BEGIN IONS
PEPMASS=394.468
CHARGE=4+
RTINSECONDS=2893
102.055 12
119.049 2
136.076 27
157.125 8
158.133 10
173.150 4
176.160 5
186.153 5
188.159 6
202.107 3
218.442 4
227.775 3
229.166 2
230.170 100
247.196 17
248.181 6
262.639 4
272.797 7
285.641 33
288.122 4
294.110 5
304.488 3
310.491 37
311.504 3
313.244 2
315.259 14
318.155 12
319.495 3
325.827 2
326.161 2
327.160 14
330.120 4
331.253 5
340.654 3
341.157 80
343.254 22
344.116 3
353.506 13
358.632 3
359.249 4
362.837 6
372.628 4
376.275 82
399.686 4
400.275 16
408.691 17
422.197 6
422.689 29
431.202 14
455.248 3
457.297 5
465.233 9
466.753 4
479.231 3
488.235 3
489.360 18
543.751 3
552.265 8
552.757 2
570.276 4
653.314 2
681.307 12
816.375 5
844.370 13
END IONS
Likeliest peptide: [TMT6plex]-IGGGEYIELK[TMT6plex] + a calcium ion in place of two protons (+37.947 Da) (site open) (probable, 90%)
From protein: Titin (Ttn, A2ASS6)
Residues: 16348-16357
Neutral mass: 1573.843 Da
Identified fragments:
102.055  Imm-E
136.076  Imm-Y
230.170  intact tag
315.259  a(1)
343.254  b(1)
359.249  y(1)-NH3
376.275  y(1)
400.275  b(2)
457.297  b(3)
489.360  y(2)
653.314  a(5)
681.307  b(5)
816.375  a(6)
844.370  b(6)

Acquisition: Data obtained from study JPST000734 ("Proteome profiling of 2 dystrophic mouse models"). Taxonomy: Mus musculus. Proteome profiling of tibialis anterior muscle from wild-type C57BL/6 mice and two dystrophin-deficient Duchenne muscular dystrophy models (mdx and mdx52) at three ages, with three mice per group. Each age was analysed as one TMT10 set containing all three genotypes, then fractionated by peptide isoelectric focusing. Sample details: strain: C57BL/6 background; material: tibialis anterior muscle; health: mixed: healthy and Duchenne muscular dystrophy models; multiplexed genotypes: wild type, mdx, mdx52 (3 mice each); fraction: IEF fraction 50. Protease for the digest: trypsin. Instrument = Q Exactive; fragmentation = HCD.